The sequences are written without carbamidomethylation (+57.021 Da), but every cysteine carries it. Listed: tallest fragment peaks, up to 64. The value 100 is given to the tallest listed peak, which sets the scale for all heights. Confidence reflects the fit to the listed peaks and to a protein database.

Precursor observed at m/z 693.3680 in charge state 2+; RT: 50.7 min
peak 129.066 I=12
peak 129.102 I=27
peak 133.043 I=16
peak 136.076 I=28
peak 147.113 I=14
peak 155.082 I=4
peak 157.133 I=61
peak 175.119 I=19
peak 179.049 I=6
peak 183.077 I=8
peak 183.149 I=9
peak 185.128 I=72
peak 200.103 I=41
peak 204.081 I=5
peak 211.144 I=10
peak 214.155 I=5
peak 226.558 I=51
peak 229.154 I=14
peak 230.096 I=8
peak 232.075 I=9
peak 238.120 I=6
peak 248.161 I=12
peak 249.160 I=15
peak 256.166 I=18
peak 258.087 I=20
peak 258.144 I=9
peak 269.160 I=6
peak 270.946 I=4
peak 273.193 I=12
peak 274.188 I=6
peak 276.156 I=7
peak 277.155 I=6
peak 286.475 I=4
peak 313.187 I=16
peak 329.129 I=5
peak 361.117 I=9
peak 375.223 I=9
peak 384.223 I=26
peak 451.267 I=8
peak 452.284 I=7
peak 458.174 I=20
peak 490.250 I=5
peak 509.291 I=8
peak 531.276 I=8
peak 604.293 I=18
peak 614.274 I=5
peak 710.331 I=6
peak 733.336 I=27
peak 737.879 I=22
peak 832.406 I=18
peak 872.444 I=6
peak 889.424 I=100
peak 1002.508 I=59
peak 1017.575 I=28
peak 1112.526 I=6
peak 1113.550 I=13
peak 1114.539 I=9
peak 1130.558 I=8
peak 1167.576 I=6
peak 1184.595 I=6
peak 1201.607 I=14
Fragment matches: 129.102 y1-H2O, 147.113 y1, 157.133 a2, 185.128 b2, 200.103 int AQ, 256.166 b3, 258.144 y2-H2O, 276.156 y2, 313.187 int LAQ, 375.223 y3, 384.223 b4, 490.250 y4, 604.293 y5, 733.336 y6, 832.406 y7, 889.424 y8, 1002.508 y9, 1113.550 y10-NH3, 1130.558 y10, 1201.607 y11
Call: ALAQLGVENDVEK 99%
Theoretical neutral mass: 1384.7198 Da
Precursor mass error: +1.2 ppm
Bond coverage: 11 of 12
Source protein: Transketolase (CBS1_07350, A0AAE5XBJ7)
Organism: Fervidobacterium changbaicum
Observed mass: 1384.721 Da
Stretches of unproven order: A1-L2

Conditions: The sample comes from Fervidobacterium changbaicum. Recorded for this sample: strain: CBS-1; genome: CP026721. Digest: trypsin. Which instrument? Orbitrap Exploris 480.